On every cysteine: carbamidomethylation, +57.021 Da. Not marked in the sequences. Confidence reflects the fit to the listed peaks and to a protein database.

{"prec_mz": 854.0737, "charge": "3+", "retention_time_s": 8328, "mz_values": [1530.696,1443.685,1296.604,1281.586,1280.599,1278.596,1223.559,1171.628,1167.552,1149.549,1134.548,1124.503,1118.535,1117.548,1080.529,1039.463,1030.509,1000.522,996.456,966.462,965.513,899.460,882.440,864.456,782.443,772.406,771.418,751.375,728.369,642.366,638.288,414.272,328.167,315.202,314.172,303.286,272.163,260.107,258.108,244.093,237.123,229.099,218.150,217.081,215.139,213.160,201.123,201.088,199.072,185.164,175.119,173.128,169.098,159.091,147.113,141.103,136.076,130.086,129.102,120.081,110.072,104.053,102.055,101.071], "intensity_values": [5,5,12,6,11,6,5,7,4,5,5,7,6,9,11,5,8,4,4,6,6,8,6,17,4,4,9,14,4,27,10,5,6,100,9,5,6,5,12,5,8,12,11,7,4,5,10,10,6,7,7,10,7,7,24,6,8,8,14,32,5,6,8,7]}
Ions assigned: 147.113 = y1 +K | 218.150 = y2 +A | 315.202 = y3 +P | 414.272 = y4 +V | 642.366 = y6 +PM | 771.418 = y7 +E | 899.460 = y8 +Q | 1030.509 = y9 +M | 1117.548 = y10 +S | 244.093 = b3 +DGA | 638.288 = b7 | 751.375 = b8 +L | 864.456 = b9 +L | 965.513 = b10 +T | 1080.529 = b11 +D | 1167.552 = b12 +S | 1296.604 = b13 +E | 1443.685 = b14 +F | 1530.696 = b15 +S | 129.102 = y1-H2O | 130.086 = y1-NH3 | 201.123 = y2-NH3 | 882.440 = y8-NH3 | 1149.549 = b12-H2O | 1278.596 = b13-H2O | 1280.599 = parent++ | 141.103 = PA-CO internal | 169.098 = PA internal | 185.164 = VL-CO internal | 199.072 = TD-H2O internal | 213.160 = VL internal | 215.139 = LT internal | 217.081 = TD internal | 229.099 = PM internal | 258.108 = QE internal | 260.107 = MQ internal | 328.167 = PMV internal | 101.071 = immonium Q | 102.055 = immonium E | 104.053 = immonium M | 110.072 = immonium H | 120.081 = immonium F
Likeliest peptide: DGATGHVLLTDSEFSMQEPMVPAK [99%]
Calculated mass: 2559.1985 Da
Share of listed intensity explained: 78%
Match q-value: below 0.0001
Protein: Liprin-alpha-4 (PPFIA4, O75335)
Protein positions: 775-798
Protein's organism: Homo sapiens
Measured neutral mass: 2559.199 Da

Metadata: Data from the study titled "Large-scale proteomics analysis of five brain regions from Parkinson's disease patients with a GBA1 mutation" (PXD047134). This sample is of Homo sapiens origin. Sample conditions: material: brain tissue; clinical group: idiopathic Parkinson's disease. The peptides come from proteins digested with trypsin. Acquisition details: instrument Q Exactive HF, fragmentation HCD.